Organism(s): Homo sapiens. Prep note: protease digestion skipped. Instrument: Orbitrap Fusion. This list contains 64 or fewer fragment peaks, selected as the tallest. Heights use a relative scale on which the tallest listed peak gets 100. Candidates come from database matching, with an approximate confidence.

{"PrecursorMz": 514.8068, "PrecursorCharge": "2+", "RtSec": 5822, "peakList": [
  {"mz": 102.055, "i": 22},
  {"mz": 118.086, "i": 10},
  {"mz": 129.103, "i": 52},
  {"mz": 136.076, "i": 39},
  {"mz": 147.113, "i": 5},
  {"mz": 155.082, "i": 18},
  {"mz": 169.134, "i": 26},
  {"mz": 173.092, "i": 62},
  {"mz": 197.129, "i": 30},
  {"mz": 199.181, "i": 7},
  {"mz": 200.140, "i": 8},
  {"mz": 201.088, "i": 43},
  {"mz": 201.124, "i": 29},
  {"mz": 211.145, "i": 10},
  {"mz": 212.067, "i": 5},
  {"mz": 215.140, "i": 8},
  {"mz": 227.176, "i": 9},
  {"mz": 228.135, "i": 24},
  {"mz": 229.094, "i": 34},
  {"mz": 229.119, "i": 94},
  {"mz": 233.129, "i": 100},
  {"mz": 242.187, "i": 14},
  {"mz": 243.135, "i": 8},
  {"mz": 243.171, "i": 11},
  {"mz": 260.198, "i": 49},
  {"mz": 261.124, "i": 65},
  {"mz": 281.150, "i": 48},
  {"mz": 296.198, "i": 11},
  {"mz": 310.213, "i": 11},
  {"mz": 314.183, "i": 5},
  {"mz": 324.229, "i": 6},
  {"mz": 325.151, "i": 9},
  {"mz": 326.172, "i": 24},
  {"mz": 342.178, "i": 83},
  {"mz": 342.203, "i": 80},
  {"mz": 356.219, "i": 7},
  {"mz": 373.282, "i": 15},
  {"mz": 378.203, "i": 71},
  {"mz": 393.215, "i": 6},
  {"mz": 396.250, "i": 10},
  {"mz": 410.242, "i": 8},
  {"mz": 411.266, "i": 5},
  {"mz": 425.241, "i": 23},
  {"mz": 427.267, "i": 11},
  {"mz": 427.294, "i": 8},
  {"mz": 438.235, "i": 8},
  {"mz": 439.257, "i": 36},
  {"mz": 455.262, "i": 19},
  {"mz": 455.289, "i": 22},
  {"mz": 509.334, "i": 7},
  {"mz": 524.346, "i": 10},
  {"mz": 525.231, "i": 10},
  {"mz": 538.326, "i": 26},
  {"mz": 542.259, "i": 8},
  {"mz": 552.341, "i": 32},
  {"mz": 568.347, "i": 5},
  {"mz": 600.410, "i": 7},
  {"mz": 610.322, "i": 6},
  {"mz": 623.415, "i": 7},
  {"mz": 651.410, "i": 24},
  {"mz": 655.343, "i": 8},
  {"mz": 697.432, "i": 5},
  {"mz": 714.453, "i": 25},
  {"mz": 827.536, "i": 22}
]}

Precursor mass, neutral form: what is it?
1027.599 Da, which is the difference m/z − 1.00728 multiplied by 2.

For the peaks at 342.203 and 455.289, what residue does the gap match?
The gap amounts to 113.086; the matching residue is leucine or isoleucine (L/I) at residue mass 113.084.

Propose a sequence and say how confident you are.
VEILPVPYV
Confidence in the match: 99%
Other contenders: none close

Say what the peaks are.
102.055 [imm. E], 118.086 [y1], 136.076 [imm. Y], 201.124 [a2], 229.119 [b2], 281.150 [y2], 310.213 [int. LPV], 324.229 [int. ILP], 342.203 [b3], 356.219 [int. EIL], 378.203 [y3], 427.294 [a4], 455.289 [b4], 524.346 [a5], 552.341 [b5], 623.415 [a6], 651.410 [b6]
Looks chimeric with: AEINNIIKI, charge 2, m/z 514.31; its peaks: 201.088 [b2], 260.198 [y2], 373.282 [y3], 542.259 [b5], 600.410 [y5], 655.343 [b6], 714.453 [y6], 827.536 [y7]